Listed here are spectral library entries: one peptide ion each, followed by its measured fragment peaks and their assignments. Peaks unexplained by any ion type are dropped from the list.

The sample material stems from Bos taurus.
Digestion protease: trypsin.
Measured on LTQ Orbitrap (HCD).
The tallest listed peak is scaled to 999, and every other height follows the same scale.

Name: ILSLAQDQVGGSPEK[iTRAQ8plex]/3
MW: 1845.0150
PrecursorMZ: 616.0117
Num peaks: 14
199.180 304 a2+
227.175 243 b2+
296.196 212 b3-H2O+
305.210 261 intact tag
314.207 74 b3+
339.208 753 y3++
372.150 65 QDQ internal
409.277 73 b4-H2O+
451.315 999 y1+
580.354 384 y2+
677.410 589 y3+
821.470 123 y5+
860.477 71 y6-H2O+
878.488 197 y6+
Probability correct: 99%

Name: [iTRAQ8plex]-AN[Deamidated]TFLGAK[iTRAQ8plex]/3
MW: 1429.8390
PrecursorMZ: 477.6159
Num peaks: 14
305.209 289 intact tag
376.246 287 b1+
451.315 821 y1+
491.271 712 b2+
522.353 218 y2+
564.328 81 a3+
574.309 600 b3-H2O+
579.373 999 y3+
592.320 957 b3+
692.467 122 y4+
711.393 282 a4+
721.379 236 b4-H2O+
739.390 820 b4+
909.495 83 b6+
Probability correct: 99%

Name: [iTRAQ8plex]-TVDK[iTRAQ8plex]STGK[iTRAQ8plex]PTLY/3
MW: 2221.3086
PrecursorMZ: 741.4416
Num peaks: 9
136.075 378 imm(Y)
295.167 223 y2+
406.257 528 b1+
493.266 641 y4+
505.323 290 b2+
526.833 219 b4++
620.352 999 b3+
649.386 272 b7++
801.985 289 y9++
Probability correct: 99%

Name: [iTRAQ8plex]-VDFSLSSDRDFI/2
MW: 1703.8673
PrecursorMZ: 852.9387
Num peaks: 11
305.210 579 intact tag
376.287 136 a1+
404.279 873 b1+
519.307 829 b2+
550.297 609 y4+
839.389 349 y7+
952.480 132 y8+
1039.503 373 y9+
1186.574 999 y10+
1301.598 594 y11+
1302.595 615 y11+ M+1
Probability correct: 99%